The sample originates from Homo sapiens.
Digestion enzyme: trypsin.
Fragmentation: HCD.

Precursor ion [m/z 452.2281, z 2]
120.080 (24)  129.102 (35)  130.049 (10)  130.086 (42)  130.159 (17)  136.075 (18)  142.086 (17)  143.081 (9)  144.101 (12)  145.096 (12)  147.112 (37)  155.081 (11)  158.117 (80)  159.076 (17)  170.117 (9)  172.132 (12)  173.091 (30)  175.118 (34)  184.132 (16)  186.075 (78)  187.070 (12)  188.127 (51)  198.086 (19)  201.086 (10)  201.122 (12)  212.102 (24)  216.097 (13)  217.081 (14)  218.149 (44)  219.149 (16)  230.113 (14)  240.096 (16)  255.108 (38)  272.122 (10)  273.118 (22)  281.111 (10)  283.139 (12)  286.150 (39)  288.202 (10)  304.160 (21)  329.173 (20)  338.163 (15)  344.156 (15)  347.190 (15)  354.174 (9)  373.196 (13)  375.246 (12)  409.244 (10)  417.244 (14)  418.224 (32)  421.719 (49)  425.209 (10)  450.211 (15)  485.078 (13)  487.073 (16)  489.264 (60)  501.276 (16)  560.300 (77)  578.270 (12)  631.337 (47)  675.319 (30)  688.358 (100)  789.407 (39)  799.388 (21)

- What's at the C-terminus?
  Lysine (K)

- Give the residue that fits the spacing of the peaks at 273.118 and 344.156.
  Gap 71.038: alanine (A), residue mass 71.037.

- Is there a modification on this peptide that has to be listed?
  Yes, modified as follows: carbamylation on the N-terminus.

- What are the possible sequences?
  (carb)-ATGAAAAEAK (prob. 99%)

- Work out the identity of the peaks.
  y1-H2O = 129.102, y1-NH3 = 130.086, y1 = 147.112, b2-H2O = 198.086, y2-NH3 = 201.122, int TGA-H2O = 212.102, b2 = 216.097, y2 = 218.149, int TGA = 230.113, b3-H2O = 255.108, int AAE = 272.122, b3 = 273.118, b4 = 344.156, y3 = 347.190, y4 = 418.224, y5 = 489.264, y6 = 560.300, y7 = 631.337, y8 = 688.358, y9 = 789.407

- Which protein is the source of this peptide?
  ATP-binding cassette sub-family F member 1 (ABCF1, Q8NE71), residues 421 to 430.